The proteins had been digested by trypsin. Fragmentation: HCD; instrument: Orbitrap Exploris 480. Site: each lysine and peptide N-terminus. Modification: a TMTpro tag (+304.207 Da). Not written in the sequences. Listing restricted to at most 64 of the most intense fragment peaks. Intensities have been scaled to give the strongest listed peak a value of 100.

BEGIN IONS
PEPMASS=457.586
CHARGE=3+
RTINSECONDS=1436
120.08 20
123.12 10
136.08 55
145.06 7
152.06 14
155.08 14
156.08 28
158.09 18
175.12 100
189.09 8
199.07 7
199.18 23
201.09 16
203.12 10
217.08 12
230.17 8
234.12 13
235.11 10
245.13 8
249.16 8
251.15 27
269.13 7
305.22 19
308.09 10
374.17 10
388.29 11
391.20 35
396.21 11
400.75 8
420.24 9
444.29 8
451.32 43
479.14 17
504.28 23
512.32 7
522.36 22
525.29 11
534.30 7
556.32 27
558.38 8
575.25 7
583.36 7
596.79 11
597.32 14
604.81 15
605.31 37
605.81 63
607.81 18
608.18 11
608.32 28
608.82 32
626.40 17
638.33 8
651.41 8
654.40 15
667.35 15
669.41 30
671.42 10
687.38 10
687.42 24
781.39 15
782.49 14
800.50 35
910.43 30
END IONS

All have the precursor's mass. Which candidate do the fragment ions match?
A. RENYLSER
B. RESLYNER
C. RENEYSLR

A.

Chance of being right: 99%
Ions assigned: 136.08: imm Y, 158.09: y1-NH3, 175.12: y1, 305.22: intact tag, 374.17: y3-NH3, 391.20: y3, 504.28: y4, 525.29: b6-H2O²⁺, 534.30: b6²⁺, 667.35: y5, 687.38: b3-NH3, 781.39: y6, 910.43: y7